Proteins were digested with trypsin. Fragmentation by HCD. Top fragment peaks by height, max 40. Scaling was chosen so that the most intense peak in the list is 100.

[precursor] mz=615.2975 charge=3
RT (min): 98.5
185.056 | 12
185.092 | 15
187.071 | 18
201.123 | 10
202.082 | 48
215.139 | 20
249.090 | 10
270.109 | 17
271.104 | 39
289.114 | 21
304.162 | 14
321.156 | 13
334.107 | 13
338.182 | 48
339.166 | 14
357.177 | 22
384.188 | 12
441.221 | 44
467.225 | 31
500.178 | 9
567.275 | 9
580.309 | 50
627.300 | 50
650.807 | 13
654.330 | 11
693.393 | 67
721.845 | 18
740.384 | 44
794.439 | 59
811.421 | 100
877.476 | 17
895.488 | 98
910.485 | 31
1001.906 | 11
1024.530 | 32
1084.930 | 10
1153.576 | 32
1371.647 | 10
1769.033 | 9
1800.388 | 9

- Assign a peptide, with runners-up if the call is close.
  SNSIAAM(ox)ENVALWHER
ID confidence: 0.99

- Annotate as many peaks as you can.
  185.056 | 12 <b2-NH3>
185.092 | 15 <?>
187.071 | 18 <?>
201.123 | 10 <internal SI>
202.082 | 48 <b2>
215.139 | 20 <?>
249.090 | 10 <?>
270.109 | 17 <?>
271.104 | 39 <b3-H2O>
289.114 | 21 <b3>
304.162 | 14 <y2>
321.156 | 13 <?>
334.107 | 13 <?>
338.182 | 48 <?>
339.166 | 14 <?>
357.177 | 22 <?>
384.188 | 12 <b4-H2O>
441.221 | 44 <y3>
467.225 | 31 <?>
500.178 | 9 <?>
567.275 | 9 <?>
580.309 | 50 <?>
627.300 | 50 <y4>
650.807 | 13 <y10 2+>
654.330 | 11 <?>
693.393 | 67 <?>
721.845 | 18 <y12 2+>
740.384 | 44 <y5>
794.439 | 59 <?>
811.421 | 100 <y6>
877.476 | 17 <?>
895.488 | 98 <?>
910.485 | 31 <y7>
1001.906 | 11 <?>
1024.530 | 32 <y8>
1084.930 | 10 <?>
1153.576 | 32 <y9>
1371.647 | 10 <y11>
1769.033 | 9 <?>
1800.388 | 9 <?>
Further peaks fit a co-eluting peptide: DAM(ox)TTLLEYR/2 at m/z 614.80, with 187.071 [b2], 334.107 [b3], 338.182 [y2], 467.225 [y3], 580.309 [y4], 693.393 [y5], 794.439 [y6], 895.488 [y7]